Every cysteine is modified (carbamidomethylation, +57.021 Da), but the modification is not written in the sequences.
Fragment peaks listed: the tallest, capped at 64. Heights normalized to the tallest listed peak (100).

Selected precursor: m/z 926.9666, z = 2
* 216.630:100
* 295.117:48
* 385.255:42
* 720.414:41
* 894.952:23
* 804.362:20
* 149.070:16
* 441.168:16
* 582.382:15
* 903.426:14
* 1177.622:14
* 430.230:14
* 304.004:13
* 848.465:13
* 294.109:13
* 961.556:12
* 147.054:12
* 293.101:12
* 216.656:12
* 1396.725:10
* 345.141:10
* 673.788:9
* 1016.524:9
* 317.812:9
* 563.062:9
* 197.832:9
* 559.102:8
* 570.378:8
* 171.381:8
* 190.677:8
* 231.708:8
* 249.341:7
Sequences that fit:
1) AASDIAM[Oxidation]TDLQPTHPIR, probability 90%
Mods: oxidation on M7
Elemental formula: C78H129N23O27S
Calculated mass: 1851.9149 Da
Intensity explained: 23%
Bonds covered: 6 of 16
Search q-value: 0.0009
Protein's organism: Danio rerio
Precursor neutral mass: 1851.919 Da
Residues the ladder does not order: A1-D4, I5-M7, T8-D9, P12-H14, P15-R17
Fragment assignments:
385.255,y3
720.414,y6
1177.622,y10
848.465,y7
961.556,y8
345.141,b4

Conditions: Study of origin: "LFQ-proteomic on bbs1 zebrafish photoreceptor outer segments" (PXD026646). Sampled organism(s): Danio rerio. enzyme=trypsin. MS2 spectra: HCD, acquired on Q Exactive HF.